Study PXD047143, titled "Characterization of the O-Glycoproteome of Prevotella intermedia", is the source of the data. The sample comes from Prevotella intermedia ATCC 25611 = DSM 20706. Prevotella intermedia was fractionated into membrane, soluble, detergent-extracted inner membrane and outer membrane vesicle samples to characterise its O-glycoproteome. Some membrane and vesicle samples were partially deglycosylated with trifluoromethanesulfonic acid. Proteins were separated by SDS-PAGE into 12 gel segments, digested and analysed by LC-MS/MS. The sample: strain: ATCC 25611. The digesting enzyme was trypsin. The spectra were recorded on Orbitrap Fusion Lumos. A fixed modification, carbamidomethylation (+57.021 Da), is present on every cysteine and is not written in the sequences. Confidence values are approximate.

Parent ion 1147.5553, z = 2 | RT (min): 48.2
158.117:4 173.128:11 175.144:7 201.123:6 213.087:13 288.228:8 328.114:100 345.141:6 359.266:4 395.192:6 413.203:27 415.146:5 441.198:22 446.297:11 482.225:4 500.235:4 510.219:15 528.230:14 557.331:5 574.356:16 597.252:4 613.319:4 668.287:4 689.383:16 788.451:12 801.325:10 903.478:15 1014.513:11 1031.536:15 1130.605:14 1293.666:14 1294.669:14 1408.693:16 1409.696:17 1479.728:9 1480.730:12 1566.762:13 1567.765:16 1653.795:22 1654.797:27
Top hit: not identified